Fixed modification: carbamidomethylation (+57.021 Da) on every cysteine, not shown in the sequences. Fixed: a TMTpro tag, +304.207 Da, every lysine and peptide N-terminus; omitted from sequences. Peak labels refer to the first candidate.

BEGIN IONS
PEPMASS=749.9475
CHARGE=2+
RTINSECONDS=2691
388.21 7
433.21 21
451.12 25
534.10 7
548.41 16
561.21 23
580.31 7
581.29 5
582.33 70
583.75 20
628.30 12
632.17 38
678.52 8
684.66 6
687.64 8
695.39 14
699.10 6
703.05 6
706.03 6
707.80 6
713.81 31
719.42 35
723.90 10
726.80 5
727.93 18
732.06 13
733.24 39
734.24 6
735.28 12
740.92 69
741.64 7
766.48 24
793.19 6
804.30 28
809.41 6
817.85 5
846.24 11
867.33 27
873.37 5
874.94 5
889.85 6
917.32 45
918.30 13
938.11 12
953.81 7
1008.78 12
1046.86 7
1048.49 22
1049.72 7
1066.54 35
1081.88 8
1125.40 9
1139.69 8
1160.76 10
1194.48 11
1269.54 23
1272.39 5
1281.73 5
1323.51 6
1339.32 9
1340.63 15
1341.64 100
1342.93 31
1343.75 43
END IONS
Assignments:
  433.21 b1
  451.12 y1
  561.21 b2
  582.33 y2
  632.17 b3
  695.39 y3
  733.24 b4
  734.24 b4+i
  740.92 prec-H2O²⁺
  766.48 y4
  804.30 b5
  867.33 y5
  917.32 b6
  918.30 b6+i
  1048.49 b7
  1066.54 y7
Interpretation: QQATAIMK (confidence 0.99)
Intensity explained: 45% | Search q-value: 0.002 | Source protein: Myozenin-2 (MYOZ2, Q9NPC6) | Measured neutral mass: 1497.880 Da

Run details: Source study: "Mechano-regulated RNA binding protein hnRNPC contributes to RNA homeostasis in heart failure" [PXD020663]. The sample originates from Homo sapiens. Digested with trypsin. MS instrument: Orbitrap Fusion Lumos | fragmentation: CID. Fragment m/z values are accurate only to about 0.5.